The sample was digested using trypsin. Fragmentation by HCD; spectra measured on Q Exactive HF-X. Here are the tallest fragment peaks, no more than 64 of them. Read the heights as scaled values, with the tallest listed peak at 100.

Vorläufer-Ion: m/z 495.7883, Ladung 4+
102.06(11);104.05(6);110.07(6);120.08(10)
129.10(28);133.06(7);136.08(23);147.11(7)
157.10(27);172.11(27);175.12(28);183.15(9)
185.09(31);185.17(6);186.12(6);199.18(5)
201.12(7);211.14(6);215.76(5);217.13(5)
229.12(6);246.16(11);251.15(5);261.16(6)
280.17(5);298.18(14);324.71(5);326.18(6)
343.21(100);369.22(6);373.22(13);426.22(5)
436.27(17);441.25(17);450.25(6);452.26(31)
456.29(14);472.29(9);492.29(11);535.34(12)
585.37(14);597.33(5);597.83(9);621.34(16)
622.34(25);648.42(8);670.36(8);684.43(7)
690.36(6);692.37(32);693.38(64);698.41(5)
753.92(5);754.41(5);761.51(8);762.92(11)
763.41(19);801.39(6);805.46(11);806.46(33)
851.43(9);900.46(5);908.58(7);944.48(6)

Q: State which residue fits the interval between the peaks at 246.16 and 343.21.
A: The interval measures 97.05 and matches proline (P), residue mass 97.05.

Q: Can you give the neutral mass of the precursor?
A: The m/z less the proton mass (1.00728), all multiplied by 4, is 1979.124 Da.

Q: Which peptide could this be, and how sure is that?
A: GKLHVLLFKEETEIPAR
Est. probability: 0.99
Not ruled out: none

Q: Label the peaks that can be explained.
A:
y1: 175.12
y2: 246.16
y3: 343.21
y3^2: 172.11
y4: 456.29
y8: 944.48
b2: 186.12
b4: 436.27
b5: 535.34
b6: 648.42
b6^2: 324.71
b7: 761.51
b8: 908.58
b12^2: 698.41
b13^2: 762.92
y3-NH3: 326.18
b13-H2O^2: 753.92
b13-NH3^2: 754.41
E immonium: 102.06
H immonium: 110.07
F immonium: 120.08